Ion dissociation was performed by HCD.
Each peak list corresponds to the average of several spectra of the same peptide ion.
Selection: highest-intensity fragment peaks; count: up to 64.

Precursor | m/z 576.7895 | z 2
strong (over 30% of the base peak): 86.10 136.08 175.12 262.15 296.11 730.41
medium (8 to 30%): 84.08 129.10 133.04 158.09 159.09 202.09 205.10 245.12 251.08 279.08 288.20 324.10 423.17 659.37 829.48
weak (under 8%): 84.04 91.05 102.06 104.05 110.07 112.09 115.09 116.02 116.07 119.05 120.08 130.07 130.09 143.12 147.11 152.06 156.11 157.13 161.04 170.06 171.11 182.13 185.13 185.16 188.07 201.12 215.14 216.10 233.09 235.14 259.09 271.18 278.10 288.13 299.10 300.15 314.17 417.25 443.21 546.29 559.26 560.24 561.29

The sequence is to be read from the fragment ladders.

Precursor neutral mass is 1151.564 Da (m/z 576.7895, charge state 2+).

y series from the C-terminal end, starting value H2O + H+ (19.018):
y1 175.12: +156.10 = R
y2 288.20: +113.08 = L/I
y3 417.25: +129.05 = E
y4 546.29: +129.04 = E
y5 659.37: +113.08 = L/I
y6 730.41: +71.04 = A
y7 829.48: +99.07 = V
From the last y ion to the intact peptide (MH+): 323.09 = a gap that this step does not resolve

b ions in order from the N-terminus, measured from a proton (1.007):
b 324.10: +323.09 = a gap that this step does not resolve
b 423.17: +99.07 = V

Partial sequence: {323.09}VALEELR. Leu and Ile weigh the same, so both are written L.

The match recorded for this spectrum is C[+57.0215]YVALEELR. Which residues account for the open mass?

The gap of 323.09 is C[+57.0215]Y, calculated 323.094.
Calculated mass 1151.564 Da; observed 1151.564 Da.

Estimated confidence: 0.99
Fragment matches: 84.04 is Imm-E-H2O, 86.10 is Imm-L/I, 102.06 is Imm-E, 112.09 is Imm-R-NH3, 133.04 is a1, 136.08 is Imm-Y, 143.12 is internal VA-CO, 157.13 is internal AL-CO, 158.09 is y1-NH3, 171.11 is internal VA, 175.12 is y1, 185.13 is internal AL, 259.09 is internal EE, 271.18 is y2-NH3, 288.20 is y2, 296.11 is a2, 314.17 is internal ALE, 324.10 is b2, 417.25 is y3, 423.17 is b3, 443.21 is internal ALEE, 546.29 is y4, 659.37 is y5, 730.41 is y6, 829.48 is y7